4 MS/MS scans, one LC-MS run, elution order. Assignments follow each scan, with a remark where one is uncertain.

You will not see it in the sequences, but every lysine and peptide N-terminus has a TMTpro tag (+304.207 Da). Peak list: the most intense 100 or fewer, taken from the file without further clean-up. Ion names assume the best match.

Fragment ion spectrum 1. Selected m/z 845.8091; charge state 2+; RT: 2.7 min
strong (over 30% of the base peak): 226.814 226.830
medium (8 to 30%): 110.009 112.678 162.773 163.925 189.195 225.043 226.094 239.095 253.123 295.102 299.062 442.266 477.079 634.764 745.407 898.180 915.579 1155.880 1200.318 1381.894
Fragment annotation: -
Best match: no confident match

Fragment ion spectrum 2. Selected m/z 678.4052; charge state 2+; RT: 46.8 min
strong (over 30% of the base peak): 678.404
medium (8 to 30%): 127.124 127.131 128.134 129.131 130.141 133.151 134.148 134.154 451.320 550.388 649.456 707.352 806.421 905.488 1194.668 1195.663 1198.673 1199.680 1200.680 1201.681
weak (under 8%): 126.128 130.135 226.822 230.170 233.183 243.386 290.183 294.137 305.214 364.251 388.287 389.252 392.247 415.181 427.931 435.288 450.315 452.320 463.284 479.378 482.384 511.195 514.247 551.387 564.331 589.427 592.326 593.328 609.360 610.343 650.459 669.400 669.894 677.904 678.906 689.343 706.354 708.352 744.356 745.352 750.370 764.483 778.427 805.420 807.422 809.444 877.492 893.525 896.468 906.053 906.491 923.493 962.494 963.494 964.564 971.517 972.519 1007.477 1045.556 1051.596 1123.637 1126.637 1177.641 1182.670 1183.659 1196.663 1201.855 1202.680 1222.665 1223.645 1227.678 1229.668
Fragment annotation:
126.128,tag reporter
127.124,tag reporter
127.131,tag reporter
128.134,tag reporter
129.131,tag reporter
130.135,tag reporter
130.141,tag reporter
133.151,tag reporter
134.148,tag reporter
134.154,tag reporter
305.214,whole tag
451.320,y1
452.320,y1 13C
550.388,y2
551.387,y2 13C
564.331,a3
592.326,b3
593.328,b3 13C
649.456,y3
650.459,y3 13C
669.400,precursor-H2O^2+
678.404,precursor^2+
678.906,precursor^2+ 13C
689.343,b4-H2O
707.352,b4
708.352,b4 13C
764.483,y4
778.427,a5
806.421,b5
807.422,b5 13C
877.492,a6
905.488,b6
906.491,b6 13C
Best match: TADDVVK
Confidence in the match: 30%

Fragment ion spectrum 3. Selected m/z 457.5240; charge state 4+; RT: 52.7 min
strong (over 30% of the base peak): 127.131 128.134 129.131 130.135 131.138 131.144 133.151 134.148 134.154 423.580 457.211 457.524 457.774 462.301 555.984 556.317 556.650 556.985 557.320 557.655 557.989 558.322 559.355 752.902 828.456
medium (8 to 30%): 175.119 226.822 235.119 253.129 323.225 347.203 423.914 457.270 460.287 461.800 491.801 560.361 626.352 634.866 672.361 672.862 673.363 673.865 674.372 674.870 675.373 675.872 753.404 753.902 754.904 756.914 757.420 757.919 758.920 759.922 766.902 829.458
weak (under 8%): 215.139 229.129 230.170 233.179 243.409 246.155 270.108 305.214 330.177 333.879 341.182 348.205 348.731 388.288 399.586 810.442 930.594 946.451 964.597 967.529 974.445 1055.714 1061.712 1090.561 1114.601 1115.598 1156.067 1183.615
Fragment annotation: -
Best match: unassigned

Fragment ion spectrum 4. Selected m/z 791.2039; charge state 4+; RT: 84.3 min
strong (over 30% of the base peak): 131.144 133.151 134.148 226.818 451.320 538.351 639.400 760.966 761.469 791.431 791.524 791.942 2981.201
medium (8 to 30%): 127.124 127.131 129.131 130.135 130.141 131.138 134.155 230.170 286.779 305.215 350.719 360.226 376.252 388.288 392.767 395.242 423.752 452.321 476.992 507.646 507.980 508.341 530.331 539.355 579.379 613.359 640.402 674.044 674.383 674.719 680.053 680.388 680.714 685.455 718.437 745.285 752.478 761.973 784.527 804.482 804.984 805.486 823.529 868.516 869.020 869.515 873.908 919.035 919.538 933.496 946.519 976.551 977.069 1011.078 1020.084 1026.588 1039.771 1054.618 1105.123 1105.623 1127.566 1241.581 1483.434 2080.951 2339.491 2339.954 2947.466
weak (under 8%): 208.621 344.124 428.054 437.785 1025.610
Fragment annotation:
127.124,tag reporter
127.131,tag reporter
129.131,tag reporter
130.135,tag reporter
130.141,tag reporter
131.138,tag reporter
131.144,tag reporter
133.151,tag reporter
134.148,tag reporter
134.155,tag reporter
305.215,whole tag
376.252,b1
451.320,y1
452.321,y1 13C
538.351,y2
539.355,y2 13C
639.400,y3
640.402,y3 13C
718.437,b5
752.478,y4
760.966,b10^2+
761.469,b10^2+ 13C
761.973,b10^2+ 13C2
804.482,b11^2+
804.984,b11^2+ 13C
805.486,b11^2+ 13C2
823.529,y5
868.516,b12^2+
869.020,b12^2+ 13C
869.515,b12^2+ 13C2
919.035,b13^2+
919.538,b13^2+ 13C
1025.610,y7
Best match: AVATAAGELKSQTNSVAMAITSK
Confidence in the match: 99%
Mods: only the fixed ones
Source protein: ATP synthase subunit b (atpF, Q6MGM2)
Taxon: Bdellovibrio bacteriovorus

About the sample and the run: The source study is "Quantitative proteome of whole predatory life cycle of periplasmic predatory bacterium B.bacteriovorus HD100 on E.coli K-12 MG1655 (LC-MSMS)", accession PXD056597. Organism(s): Bdellovibrio bacteriovorus HD100. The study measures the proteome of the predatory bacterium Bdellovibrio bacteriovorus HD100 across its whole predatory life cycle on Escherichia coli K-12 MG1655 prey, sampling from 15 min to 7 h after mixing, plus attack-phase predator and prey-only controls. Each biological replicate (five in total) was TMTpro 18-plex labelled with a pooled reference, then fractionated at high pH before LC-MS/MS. Sample conditions: strain: HD100 and K-12 MG1655; material: cell pellet; genotype: wild type; medium: Ca/HEPES buffer. For digestion, trypsin was used. MS used: Orbitrap Fusion Lumos.